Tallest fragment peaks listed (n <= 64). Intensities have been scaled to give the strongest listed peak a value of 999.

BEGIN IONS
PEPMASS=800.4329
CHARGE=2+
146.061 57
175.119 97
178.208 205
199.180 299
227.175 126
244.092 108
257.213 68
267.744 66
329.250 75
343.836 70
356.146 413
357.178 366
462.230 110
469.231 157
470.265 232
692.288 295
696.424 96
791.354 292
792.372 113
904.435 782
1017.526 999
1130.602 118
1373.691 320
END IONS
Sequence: LLDQIILVDDASER (prob. 99%)
Formula: C69H118N18O25; Error: -0.2 ppm; Backbone bonds with an ion: 8 of 13; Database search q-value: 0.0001; From protein: Polypeptide N-acetylgalactosaminyltransferase (LOC113493119, A0A7E5VEL9); Location: 192-205; Protein's organism: Trichoplusia ni; Precursor neutral mass: 1598.851 Da; Order taken from the database: D3-Q4, A11-E13
Peak labels:
175.119 y1
462.230 y4
692.288 y6
791.354 y7
904.435 y8
1017.526 y9
1130.602 y10
1373.691 y12
227.175 b2
470.265 b4
696.424 b6
199.180 a2
244.092 internal DQ
357.178 internal LDQ

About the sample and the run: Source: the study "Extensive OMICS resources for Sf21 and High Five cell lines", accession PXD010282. Species listed for the study: Spodoptera frugiperda and Trichoplusia ni. Sample conditions: strain: High Five; material: cells; extract: tryptic peptides, high pH reversed-phase prefractionated; method: MaxQuant Andromeda peak list, HCD FTMS. Proteins were digested with trypsin. The peak lists were processed by MaxQuant, which moves fragments of known charge to their 1+ m/z.